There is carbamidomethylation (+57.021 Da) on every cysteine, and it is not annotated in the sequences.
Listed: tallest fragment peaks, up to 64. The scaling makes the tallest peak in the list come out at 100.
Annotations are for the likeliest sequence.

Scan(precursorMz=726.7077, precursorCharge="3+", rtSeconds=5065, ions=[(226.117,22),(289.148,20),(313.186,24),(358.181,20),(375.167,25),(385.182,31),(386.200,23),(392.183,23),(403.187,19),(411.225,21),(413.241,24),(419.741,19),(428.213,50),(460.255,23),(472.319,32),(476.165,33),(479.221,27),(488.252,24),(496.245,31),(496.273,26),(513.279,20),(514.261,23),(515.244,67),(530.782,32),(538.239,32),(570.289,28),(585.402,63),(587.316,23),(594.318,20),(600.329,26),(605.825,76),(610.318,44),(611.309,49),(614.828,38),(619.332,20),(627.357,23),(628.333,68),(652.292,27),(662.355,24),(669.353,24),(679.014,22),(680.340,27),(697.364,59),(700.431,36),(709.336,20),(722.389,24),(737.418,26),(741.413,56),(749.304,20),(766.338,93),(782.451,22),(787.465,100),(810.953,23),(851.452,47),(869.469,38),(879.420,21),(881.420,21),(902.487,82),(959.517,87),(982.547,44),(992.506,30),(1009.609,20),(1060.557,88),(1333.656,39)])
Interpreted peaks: 472.319 (y(4)); 585.402 (y(5) +I); 700.431 (y(6) +D); 787.465 (y(7) +S); 902.487 (y(8) +D); 959.517 (y(9) +G); 1060.557 (y(10) +T); 530.782 (y(10)^2); 614.828 (y(12)^2 +PA); 605.825 (y(12)-H2O^2); 375.167 (int. PYN); 766.338 (int. PYNLYD)
Match: AIPYNLYDPATGDSDIALLR
Estimated confidence: 0.90
Competing matches: none close
PTMs: none
Elemental formula: C98H152N24O32
Theoretical neutral mass: 2177.1004 Da
Share of listed intensity explained: 33%
Bonds covered: 8 of 19
Precursor neutral mass: 2177.101 Da
Order taken from the database: A1-D8, P9-A10, A17-R20

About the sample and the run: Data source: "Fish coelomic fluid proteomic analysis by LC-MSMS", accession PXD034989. Protein digestion was performed with trypsin. Data acquired on timsTOF Pro.